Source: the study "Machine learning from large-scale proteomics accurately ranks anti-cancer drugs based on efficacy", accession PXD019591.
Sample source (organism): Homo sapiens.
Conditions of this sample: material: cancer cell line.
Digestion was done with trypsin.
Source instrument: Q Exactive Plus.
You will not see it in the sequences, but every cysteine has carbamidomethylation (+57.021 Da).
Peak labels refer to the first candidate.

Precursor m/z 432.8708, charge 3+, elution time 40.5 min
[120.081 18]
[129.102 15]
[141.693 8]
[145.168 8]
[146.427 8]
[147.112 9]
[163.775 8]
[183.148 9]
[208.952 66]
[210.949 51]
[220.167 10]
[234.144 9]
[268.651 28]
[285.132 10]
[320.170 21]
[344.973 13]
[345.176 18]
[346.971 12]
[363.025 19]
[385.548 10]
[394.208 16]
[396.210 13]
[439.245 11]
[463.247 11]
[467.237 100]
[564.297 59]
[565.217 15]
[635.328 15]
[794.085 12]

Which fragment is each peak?
467.237: b4-98
564.297: y5
320.170: b3-98
345.176: y3-17
120.081: immonium F
635.328: y6
129.102: y1-18
565.217: b4
463.247: y4
285.132: int(HF)
234.144: y2
147.112: y1

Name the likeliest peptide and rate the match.
  S(ph)LHFPATTQSK, probability 99%

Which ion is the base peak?
At m/z 467.237: b4-98, corresponding to the first 4 residues (SLHF), charge 1+ after loss of phosphoric acid.

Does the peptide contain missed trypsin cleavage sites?
Count: 0.

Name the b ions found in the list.
b4.

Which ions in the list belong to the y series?
y1, y2, y4, y5 and y6.